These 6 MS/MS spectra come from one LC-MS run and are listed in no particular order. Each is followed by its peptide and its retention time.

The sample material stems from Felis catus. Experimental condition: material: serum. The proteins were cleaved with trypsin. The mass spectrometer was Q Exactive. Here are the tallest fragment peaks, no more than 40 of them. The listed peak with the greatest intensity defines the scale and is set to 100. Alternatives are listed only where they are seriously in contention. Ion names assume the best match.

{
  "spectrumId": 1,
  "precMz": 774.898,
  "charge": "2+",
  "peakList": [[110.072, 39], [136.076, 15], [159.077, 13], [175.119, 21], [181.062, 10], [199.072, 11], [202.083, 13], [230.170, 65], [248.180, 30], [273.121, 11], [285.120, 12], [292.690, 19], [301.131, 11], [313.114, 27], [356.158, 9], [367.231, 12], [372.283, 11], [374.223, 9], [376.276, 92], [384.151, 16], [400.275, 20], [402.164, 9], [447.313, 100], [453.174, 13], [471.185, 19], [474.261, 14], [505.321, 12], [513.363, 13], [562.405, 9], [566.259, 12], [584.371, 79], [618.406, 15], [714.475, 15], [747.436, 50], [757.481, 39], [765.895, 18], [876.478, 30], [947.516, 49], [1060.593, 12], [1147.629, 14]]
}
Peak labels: {"y1": 376.276, "y2": 447.313, "y3": 584.371, "y4": 747.436, "y5": 876.478, "y6": 947.516, "y6++": 474.261, "y7": 1060.593, "y8": 1147.629, "b5": 402.164, "b2-H2O": 199.072, "b4-H2O": 313.114, "b5-H2O": 384.151, "b6-H2O": 471.185, "parent-H2O++": 765.895, "internal AS": 159.077, "internal SGG": 202.083, "internal SGGA": 273.121, "internal YH": 301.131, "immonium H": 110.072, "immonium Y": 136.076, "whole tag": 230.170}
Shortlist:
1. ESGGASLAEYHAK(tmt) | near certain, 99%
Retention time: 48.2 min

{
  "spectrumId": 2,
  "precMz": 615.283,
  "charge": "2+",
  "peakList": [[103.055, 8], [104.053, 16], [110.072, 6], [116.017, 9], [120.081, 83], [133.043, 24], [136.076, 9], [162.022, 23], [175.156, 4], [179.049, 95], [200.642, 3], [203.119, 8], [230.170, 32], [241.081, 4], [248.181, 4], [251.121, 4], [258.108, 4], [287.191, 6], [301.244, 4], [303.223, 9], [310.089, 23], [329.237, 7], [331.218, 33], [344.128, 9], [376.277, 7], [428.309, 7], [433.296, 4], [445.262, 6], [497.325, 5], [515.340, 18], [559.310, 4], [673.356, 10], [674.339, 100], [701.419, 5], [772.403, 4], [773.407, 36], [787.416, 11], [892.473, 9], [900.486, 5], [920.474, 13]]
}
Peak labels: {"y1": 179.049, "y2": 310.089, "b1": 331.218, "b3": 559.310, "b4": 674.339, "b5": 773.407, "b6": 920.474, "a1": 303.223, "internal PMD": 344.128, "immonium M": 104.053, "immonium F": 120.081, "immonium C(cam)": 133.043, "whole tag": 230.170}
Shortlist:
1. (tmt)-TPMDVFMC(cam) | near certain, 99%
Retention time: 98.0 min

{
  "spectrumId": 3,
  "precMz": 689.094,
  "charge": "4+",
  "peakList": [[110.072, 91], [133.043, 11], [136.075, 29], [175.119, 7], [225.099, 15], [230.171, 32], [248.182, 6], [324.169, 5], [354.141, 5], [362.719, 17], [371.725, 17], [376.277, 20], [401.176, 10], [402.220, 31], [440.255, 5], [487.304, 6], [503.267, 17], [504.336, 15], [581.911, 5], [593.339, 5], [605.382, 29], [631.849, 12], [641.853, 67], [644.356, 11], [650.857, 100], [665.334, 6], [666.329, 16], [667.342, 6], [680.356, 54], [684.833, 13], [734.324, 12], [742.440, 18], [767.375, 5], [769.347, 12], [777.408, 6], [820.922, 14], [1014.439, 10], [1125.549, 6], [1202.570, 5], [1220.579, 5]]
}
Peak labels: {"y1": 376.277, "y2": 504.336, "y3": 605.382, "y4": 742.440, "y4++": 371.725, "y5++": 440.255, "y9++": 644.356, "y11++": 777.408, "y12++": 820.922, "b2": 402.220, "b3": 503.267, "b4": 666.329, "b5": 767.375, "b7": 1014.439, "b12++": 769.347, "y2-NH3": 487.304, "y4-H2O++": 362.719, "parent-NH3++++": 684.833, "internal SH": 225.099, "internal VSH": 324.169, "internal SHE": 354.141, "immonium H": 110.072, "immonium C(cam)": 133.043, "immonium Y": 136.075, "whole tag": 230.171}
Shortlist:
1. (tmt)-GN(deam)TYTC(cam)SVSHEALHSHHTQK(tmt) | near certain, 98%
Retention time: 44.4 min

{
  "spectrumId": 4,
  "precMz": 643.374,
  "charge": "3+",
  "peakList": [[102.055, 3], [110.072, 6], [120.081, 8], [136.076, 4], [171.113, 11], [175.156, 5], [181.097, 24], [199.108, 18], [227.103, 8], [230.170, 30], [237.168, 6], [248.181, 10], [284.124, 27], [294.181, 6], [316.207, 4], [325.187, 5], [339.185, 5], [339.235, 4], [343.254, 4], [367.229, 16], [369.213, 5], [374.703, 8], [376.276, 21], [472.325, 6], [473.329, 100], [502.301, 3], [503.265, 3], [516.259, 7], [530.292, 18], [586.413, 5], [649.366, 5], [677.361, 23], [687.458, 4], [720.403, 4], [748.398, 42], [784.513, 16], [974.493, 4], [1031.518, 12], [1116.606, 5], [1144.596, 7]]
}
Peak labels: {"y1": 376.276, "y2": 473.329, "y2++": 237.168, "y3": 586.413, "y4": 687.458, "y5": 784.513, "b1": 367.229, "b2": 530.292, "b3": 677.361, "b3++": 339.185, "b4": 748.398, "b4++": 374.703, "b6": 974.493, "b7": 1031.518, "b7++": 516.259, "b8": 1144.596, "a1": 339.235, "a2": 502.301, "a3": 649.366, "a4": 720.403, "a8": 1116.606, "internal GL": 171.113, "internal PT-H2O": 181.097, "internal PT": 199.108, "internal PE": 227.103, "internal PEG": 284.124, "internal GLPT": 369.213, "immonium E": 102.055, "immonium H": 110.072, "immonium F": 120.081, "immonium Y": 136.076, "whole tag": 230.170}
Shortlist:
1. (tmt)-HYFAPEGLPTIPK(tmt) | near certain, 99%
Retention time: 76.7 min

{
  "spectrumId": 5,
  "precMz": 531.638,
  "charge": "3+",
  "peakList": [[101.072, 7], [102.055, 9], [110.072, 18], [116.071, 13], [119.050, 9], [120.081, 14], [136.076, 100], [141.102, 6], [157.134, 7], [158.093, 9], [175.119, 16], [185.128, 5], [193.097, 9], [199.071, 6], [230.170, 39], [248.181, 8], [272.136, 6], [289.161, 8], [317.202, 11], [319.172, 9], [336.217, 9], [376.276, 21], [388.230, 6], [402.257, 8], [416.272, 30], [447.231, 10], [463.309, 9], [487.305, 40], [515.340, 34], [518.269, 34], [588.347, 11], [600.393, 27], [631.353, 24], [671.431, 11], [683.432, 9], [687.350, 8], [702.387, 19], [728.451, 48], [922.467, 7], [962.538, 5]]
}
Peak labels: {"y1": 175.119, "y3": 319.172, "y4": 447.231, "y5": 518.269, "y6": 631.353, "y7": 702.387, "y9": 922.467, "b1": 317.202, "b2": 416.272, "b3": 487.305, "b4": 600.393, "b5": 671.431, "b6": 728.451, "y1-NH3": 158.093, "internal AI-CO": 157.134, "internal AI": 185.128, "immonium Q": 101.072, "immonium Y": 136.076, "whole tag": 230.170}
Shortlist:
1. (tmt)-SVAIAGYALAQSGR | near certain, 99%
Retention time: 73.7 min

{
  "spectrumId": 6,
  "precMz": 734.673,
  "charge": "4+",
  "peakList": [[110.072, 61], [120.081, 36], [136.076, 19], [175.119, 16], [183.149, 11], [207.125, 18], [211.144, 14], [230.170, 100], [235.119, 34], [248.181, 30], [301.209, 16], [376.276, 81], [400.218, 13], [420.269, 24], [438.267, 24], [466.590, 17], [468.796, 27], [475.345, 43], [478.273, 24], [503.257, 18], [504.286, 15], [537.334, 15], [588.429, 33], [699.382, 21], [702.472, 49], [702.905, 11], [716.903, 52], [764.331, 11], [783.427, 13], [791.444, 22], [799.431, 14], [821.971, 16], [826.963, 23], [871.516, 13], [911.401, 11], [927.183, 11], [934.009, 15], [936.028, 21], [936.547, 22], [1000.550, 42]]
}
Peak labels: {"y1": 376.276, "y2": 475.345, "y3": 588.429, "y4": 702.472, "y5++": 420.269, "y6++": 468.796, "b1": 301.209, "b2": 438.267, "b3": 537.334, "b5": 799.431, "b5++": 400.218, "b8++": 716.903, "b8+++": 478.273, "b10++": 821.971, "b12++": 936.028, "b13++": 1000.550, "b16+++": 783.427, "internal PL-CO": 183.149, "internal PH-CO": 207.125, "internal PL": 211.144, "internal PH": 235.119, "immonium H": 110.072, "immonium F": 120.081, "whole tag": 230.170}
Shortlist:
1. (tmt)-AHVFDEFK(tmt)PLVEEPHNLVK(tmt) | near certain, 99%
Retention time: 79.0 min